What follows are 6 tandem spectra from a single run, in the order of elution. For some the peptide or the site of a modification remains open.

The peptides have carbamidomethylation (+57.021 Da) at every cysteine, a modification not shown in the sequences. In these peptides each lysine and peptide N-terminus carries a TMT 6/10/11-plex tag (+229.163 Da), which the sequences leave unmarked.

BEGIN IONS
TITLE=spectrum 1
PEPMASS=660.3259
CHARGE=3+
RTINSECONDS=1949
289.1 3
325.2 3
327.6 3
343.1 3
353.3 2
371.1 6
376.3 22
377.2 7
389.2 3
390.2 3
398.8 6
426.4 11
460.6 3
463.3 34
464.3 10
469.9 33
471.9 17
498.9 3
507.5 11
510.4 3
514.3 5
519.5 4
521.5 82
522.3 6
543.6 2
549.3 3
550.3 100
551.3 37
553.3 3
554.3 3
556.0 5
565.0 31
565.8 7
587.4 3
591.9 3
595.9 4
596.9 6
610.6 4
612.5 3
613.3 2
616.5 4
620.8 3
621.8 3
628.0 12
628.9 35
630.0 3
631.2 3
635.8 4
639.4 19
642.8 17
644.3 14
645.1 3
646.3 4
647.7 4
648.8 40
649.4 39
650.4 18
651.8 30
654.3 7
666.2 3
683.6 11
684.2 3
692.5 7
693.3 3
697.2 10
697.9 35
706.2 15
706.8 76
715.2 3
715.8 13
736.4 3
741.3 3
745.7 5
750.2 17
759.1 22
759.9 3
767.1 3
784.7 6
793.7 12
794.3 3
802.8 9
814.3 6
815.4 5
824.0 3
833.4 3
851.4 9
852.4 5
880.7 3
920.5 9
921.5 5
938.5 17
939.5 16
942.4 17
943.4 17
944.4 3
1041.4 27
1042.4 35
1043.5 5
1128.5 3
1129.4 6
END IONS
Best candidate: CYTCQVSN[+0.9840]SVSSK, high, 95%
Explained peaks:
376.3	y1
377.2	y1 13C
426.4	y6^2
463.3	y2
464.3	y2 13C
469.9	y7^2
521.5	b6^2
550.3	y3
551.3	y3 13C
553.3	b2
565.0	b7^2
649.4	y4
650.4	y4 13C
736.4	y5
759.1	b11^2
802.8	b12^2
814.3	b4
851.4	y6
852.4	y6 13C
920.5	y7-18
938.5	y7
942.4	b5
1041.4	b6
1128.5	b7

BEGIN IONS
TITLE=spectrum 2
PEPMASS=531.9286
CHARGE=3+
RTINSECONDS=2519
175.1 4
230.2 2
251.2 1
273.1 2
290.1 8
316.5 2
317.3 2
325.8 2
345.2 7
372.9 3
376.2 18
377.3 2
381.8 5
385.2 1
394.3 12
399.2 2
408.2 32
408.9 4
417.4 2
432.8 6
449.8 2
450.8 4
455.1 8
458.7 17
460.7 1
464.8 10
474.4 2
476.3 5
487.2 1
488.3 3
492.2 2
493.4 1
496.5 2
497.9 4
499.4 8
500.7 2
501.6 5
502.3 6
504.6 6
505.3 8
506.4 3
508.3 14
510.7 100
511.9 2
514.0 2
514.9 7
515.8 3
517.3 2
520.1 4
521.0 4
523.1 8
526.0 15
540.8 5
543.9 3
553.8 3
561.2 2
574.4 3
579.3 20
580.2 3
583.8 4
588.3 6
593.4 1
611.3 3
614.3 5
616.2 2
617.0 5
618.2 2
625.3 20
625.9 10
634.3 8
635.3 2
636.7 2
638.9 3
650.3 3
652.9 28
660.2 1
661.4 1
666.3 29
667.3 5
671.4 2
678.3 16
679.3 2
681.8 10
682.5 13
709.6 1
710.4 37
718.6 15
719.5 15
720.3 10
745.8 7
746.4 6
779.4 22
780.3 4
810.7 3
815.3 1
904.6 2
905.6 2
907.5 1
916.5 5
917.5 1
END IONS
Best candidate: N[+0.9840]M[+15.9949]SVHLSPCFR, very high, 99%
Explained peaks:
175.1	y1
290.1	y4^2 or b3^2
345.2	b1
408.2	b5^2
458.7	y7^2
464.8	b6^2
499.4	b7-18^2 or y8-18^2
508.3	y8^2 or b7^2
526.0	precursor-18^3
579.3	y4 or b3
625.3	y10^2
666.3	y5
667.3	y5 13C
678.3	b4
679.3	b4 13C
710.4	b10^2
779.4	y6
780.3	y6 13C
916.5	y7
917.5	y7 13C

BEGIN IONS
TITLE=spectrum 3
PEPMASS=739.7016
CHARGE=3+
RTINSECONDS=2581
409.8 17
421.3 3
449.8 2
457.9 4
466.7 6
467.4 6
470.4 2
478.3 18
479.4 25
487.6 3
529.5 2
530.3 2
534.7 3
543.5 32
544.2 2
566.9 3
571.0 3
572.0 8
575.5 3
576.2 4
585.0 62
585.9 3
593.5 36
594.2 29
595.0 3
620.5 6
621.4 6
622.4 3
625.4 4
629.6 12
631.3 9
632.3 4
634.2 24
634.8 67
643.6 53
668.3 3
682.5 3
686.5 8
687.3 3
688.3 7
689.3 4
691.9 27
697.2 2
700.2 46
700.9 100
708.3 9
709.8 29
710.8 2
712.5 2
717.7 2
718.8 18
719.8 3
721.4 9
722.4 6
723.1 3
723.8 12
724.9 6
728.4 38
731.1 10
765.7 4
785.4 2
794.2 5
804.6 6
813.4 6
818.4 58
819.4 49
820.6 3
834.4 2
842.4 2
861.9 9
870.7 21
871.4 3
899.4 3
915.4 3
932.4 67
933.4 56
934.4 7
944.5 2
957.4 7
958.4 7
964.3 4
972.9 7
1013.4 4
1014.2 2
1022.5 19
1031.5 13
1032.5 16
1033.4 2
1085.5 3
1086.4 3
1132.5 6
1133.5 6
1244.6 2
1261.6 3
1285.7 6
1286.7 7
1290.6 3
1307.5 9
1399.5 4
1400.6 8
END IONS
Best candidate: HYTGPGDQTVNPQN[+0.9840]GFVR, moderate, 65% or HYTGPGDQTVNPQ[+0.9840]NGFVR, very low, 30%
Explained peaks (top candidate):
409.8	y7^2
421.3	y3
478.3	y4
479.4	b7^2
543.5	b8^2
566.9	y10^2
585.0	b9-18^2
594.2	b9^2
631.3	b3
632.3	b3 13C
634.8	b10-18^2 or b10-17^2
643.6	b10^2
700.2	b11^2
708.3	y13-17^2 or y13-18^2
721.4	y6
785.4	b5
818.4	y7
842.4	b6
870.7	b14^2
915.4	y8-17
932.4	y8
957.4	b7
1022.5	b17^2
1031.5	y9
1085.5	b8
1086.4	b8 13C
1132.5	y10
1285.7	b10

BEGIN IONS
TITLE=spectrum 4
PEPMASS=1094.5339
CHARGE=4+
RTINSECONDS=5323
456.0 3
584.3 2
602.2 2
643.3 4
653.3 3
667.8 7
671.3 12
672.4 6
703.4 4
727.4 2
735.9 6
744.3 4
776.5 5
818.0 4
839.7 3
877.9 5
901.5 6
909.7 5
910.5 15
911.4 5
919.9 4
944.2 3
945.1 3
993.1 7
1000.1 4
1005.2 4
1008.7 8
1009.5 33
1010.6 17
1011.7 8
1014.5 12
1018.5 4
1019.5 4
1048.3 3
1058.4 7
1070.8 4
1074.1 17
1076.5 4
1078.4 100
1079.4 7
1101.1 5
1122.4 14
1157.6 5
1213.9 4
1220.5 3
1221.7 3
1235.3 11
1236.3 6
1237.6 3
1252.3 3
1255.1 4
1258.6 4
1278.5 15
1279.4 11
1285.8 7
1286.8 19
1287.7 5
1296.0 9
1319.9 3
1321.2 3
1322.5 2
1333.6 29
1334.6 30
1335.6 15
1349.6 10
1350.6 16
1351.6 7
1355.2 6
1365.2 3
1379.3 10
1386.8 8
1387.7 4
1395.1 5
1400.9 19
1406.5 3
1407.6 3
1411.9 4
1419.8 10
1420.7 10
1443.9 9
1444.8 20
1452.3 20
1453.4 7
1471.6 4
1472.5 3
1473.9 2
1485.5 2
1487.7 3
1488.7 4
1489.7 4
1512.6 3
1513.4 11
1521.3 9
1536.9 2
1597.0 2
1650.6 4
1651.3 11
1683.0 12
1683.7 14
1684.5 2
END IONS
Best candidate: SGPLSPAAVPGNQMPPRPPSGQSDSIM[+15.9949]HPSMNQSSIAQDR at M+3, very low, 30% or SGPLSPAAVPGNQMPPRPPSGQSDSIM[+15.9949]HPSMN[+0.9840]QSSIAQDR at M+2, very low, 15% or SGPLSPAAVPGNQMPPRPPSGQSDSIMHPSM[+15.9949]NQSSIAQDR at M+3, very low, 10% or SGPLSPAAVPGNQMPPRPPSGQSDSIM[+15.9949]HPSMNQ[+0.9840]SSIAQDR at M+2, very low, 10%
Explained peaks (top candidate):
602.2	y5
653.3	b5-18
671.3	b5
672.4	b5 13C
776.5	y7
910.5	b8
911.4	b8 13C
1009.5	b9
1010.6	b9 13C
1018.5	y9
1078.4	a10
1220.5	b23^2
1278.5	b24^2
1333.6	y12
1334.6	y12 13C
1536.9	b14

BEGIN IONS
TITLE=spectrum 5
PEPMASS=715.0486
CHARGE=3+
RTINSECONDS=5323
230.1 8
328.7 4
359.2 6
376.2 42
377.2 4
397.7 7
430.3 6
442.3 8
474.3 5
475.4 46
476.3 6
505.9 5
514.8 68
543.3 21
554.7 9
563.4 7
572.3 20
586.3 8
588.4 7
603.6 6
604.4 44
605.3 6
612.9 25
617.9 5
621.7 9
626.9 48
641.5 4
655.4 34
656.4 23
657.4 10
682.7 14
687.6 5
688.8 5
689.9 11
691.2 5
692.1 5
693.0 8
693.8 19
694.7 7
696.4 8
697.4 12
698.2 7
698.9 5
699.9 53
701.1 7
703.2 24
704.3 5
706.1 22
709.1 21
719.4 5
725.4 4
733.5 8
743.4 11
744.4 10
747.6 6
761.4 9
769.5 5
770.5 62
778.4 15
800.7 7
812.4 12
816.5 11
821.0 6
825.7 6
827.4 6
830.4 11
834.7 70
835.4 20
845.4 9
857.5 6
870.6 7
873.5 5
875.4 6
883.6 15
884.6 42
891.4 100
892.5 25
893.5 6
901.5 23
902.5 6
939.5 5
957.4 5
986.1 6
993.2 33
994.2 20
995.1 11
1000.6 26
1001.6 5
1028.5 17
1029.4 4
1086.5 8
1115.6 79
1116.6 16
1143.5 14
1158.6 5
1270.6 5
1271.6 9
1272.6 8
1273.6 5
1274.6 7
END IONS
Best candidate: EALLSSAVDHGS[+27.9949]DEVK, high, 85%
Explained peaks:
359.2	b1
376.2	y1
377.2	y1 13C
430.3	b2
475.4	y2
476.3	y2 13C
514.8	y7^2
543.3	b3
572.3	y8^2
586.3	y3-18
604.4	y3
605.3	y3 13C
612.9	y9-18^2
621.7	y9^2
626.9	b10^2
655.4	b11^2
709.1	precursor-18^3
719.4	y4
725.4	b5-18
743.4	b5
761.4	b13-18^2
770.5	b13^2
812.4	b6-18
816.5	y5-18
830.4	b6
834.7	b14^2
857.5	y14^2
884.6	b15^2
891.4	y6
892.5	y6 13C
901.5	b7
902.5	b7 13C
1000.6	b8
1001.6	b8 13C
1028.5	y7
1029.4	y7 13C
1115.6	b9
1116.6	b9 13C
1143.5	y8

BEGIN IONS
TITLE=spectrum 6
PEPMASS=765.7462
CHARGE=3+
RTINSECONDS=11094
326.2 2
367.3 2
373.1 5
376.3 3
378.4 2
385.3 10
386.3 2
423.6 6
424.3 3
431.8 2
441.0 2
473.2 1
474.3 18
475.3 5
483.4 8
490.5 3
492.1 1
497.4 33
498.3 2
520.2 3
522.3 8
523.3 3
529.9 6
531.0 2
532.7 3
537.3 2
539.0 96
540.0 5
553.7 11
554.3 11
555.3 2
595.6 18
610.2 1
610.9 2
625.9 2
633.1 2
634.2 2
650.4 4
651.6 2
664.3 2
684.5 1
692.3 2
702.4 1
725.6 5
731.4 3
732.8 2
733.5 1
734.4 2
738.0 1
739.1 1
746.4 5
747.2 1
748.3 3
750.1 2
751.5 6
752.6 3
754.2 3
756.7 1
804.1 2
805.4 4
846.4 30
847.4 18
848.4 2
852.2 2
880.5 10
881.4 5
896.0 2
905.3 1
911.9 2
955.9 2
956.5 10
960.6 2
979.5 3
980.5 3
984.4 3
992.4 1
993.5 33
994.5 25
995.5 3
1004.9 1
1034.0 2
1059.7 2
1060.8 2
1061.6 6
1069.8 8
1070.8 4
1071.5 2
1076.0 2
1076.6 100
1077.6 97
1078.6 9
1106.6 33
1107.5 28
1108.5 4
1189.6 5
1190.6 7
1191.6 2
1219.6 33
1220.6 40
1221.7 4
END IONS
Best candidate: MIPCDFLIPVQ[+0.9840]TQHPIR, high, 95%
Explained peaks:
385.3	y3
386.3	y3 13C
474.3	b2
475.3	b2 13C
490.5	y8^2
497.4	b6^2
522.3	y4
523.3	y4 13C
539.0	y9^2
553.7	b7^2
595.6	y10^2
650.4	y5
725.6	y12^2
731.4	b4
734.4	y6-17
751.5	y6
752.6	y6 13C
846.4	b5
847.4	b5 13C
880.5	y7
881.4	y7 13C
979.5	y8
993.5	b6
994.5	b6 13C
1076.6	y9
1106.6	b7
1107.5	b7 13C
1189.6	y10
1219.6	b8

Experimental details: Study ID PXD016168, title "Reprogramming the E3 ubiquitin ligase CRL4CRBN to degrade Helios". The sample was sourced from Homo sapiens. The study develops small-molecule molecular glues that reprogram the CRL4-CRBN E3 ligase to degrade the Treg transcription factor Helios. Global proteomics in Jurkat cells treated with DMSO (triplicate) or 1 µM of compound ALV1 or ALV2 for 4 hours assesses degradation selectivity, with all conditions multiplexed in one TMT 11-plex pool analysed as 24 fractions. Proteins were subjected to digestion with trypsin. Mass spectrometer: Orbitrap Fusion Lumos. Fragmentation method: CID. Fragment masses are of low resolution, good to about 0.5 m/z.